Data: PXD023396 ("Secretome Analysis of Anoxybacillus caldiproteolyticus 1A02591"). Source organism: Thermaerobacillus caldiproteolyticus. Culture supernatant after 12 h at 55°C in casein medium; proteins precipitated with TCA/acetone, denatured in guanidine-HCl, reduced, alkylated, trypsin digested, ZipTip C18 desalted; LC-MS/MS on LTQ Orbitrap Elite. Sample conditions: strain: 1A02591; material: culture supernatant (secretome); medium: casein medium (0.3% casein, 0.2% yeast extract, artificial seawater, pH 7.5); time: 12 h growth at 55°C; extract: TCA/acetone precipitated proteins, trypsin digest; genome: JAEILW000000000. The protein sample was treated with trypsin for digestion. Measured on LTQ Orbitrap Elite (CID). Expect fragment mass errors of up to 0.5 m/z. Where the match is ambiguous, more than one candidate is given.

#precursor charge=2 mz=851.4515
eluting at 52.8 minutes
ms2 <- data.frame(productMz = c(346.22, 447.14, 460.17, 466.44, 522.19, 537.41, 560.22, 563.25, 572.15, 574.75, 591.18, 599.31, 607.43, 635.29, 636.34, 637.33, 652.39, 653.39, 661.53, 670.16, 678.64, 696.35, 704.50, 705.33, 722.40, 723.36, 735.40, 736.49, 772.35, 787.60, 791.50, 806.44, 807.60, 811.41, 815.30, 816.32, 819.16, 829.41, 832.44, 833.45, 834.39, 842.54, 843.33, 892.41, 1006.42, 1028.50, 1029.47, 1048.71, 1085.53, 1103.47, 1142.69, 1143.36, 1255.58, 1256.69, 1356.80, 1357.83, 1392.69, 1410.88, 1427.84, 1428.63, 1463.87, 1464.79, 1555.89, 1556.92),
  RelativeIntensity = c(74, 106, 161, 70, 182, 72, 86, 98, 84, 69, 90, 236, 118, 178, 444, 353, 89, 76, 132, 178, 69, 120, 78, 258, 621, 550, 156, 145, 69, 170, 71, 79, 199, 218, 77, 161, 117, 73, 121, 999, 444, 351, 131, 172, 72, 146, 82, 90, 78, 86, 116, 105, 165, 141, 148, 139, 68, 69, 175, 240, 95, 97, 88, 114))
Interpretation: RPVITENSMNLTAQK
Reliability: 99%
Modifications: none
Molecular formula: C71H124N22O24S
Mass error: +0.3 ppm
Explained intensity: 22%
Bond coverage: 9 of 14
Species: Thermaerobacillus caldiproteolyticus
Measured neutral mass: 1700.888 Da
Residues the ladder does not order: R1-I4, T5-E6, S8-M9
What each peak is: 842.54 (parent-H2O 2+); 1427.84 (b13); 892.41 (y8); 1255.58 (b11); 1356.80 (b12); 1028.50 (b9); 1256.69 (b11 isotope); 1357.83 (b12 isotope); 696.35 (b6); 1142.69 (b10); 447.14 (y4); 1555.89 (b14); 560.22 (y5); 1029.47 (b9 isotope); 346.22 (y3); 1006.42 (y9); 466.44 (b4); 1410.88 (b13-NH3)